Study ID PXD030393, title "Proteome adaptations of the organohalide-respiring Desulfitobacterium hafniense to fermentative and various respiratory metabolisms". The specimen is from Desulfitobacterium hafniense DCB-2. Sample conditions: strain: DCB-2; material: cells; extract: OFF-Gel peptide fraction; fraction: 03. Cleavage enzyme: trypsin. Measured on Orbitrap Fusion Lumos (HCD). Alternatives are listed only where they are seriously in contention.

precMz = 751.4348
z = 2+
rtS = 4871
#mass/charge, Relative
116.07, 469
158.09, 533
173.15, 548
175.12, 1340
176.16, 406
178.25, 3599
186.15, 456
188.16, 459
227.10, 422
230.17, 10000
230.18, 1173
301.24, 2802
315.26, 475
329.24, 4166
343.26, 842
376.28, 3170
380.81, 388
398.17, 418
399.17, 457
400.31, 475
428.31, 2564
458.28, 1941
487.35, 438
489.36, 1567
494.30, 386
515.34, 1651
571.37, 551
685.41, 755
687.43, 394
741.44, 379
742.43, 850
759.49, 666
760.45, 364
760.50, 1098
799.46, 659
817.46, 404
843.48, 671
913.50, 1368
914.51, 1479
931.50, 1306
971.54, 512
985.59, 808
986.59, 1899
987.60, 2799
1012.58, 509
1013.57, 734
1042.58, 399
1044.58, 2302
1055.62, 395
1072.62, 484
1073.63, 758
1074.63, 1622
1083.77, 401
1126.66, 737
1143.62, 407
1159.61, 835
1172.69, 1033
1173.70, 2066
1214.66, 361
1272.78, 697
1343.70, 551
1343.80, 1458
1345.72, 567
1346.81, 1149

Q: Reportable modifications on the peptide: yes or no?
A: Yes, a TMT 6/10/11-plex tag on the N-terminus.

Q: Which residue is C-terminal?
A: Arginine, i.e. R.

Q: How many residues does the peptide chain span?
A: Its length is 12 residues.

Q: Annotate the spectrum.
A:
175.12 → y1
817.46 → y8
931.50 → y9
1044.58 → y10
1159.61 → y11
343.26 → b1
458.28 → b2
571.37 → b3
685.41 → b4
742.43 → b5
843.48 → b6
971.54 → b7
1042.58 → b8
1143.62 → b9
1214.66 → b10
158.09 → y1-NH3
315.26 → a1
230.17 → tag ion

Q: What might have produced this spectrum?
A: (tmt)-LDINGTQATALR
Probability correct: 99%
Likely interfering peptide: (tmt)-VVSPEGNVLK(tmt) (2+), giving y1 376.28, b2 428.31, y2 489.36, b3 515.34, b5 741.44, y5 759.49, y7 985.59, y8 1072.62